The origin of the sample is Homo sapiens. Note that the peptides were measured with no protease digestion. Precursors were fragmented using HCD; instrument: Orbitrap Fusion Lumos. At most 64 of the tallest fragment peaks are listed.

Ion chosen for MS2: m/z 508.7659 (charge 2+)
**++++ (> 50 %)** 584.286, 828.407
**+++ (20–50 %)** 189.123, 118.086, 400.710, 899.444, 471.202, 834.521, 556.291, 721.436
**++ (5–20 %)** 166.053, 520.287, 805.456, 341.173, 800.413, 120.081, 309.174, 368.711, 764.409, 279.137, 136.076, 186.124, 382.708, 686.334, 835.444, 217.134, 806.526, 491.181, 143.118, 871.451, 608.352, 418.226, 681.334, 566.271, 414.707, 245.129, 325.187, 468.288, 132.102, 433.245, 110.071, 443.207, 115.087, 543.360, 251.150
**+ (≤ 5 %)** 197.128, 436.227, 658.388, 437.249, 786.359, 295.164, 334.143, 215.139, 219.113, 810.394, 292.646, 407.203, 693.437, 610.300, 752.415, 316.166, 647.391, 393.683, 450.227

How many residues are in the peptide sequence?
It contains 9 residues.

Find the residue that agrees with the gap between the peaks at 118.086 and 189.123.
Observed 71.037, residue mass 71.037, matched to alanine (A).

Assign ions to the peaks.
[(110.07, "Imm-H"), (118.09, "y1"), (120.08, "Imm-F"), (189.12, "y2"), (217.13, "int. PF-CO"), (219.11, "int. FA"), (245.13, "int. PF"), (251.15, "int. HL"), (292.65, "b5^2"), (316.17, "int. PFA"), (334.14, "b3"), (341.17, "b6^2"), (407.20, "b4-CH4SO"), (414.71, "b7^2"), (433.25, "y4"), (437.25, "int. SVHL"), (443.21, "a4"), (450.23, "b8^2"), (471.20, "b4"), (520.29, "b5-CH4SO"), (556.29, "a5"), (566.27, "b5-H2O"), (584.29, "b5"), (681.33, "b6"), (764.41, "b7-CH4SO"), (800.41, "a7"), (810.39, "b7-H2O"), (828.41, "b7"), (835.44, "b8-CH4SO"), (871.45, "a8"), (899.44, "b8")]

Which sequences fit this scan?
M[+15.9949]SVHLPFAV
Estimated probability: 99%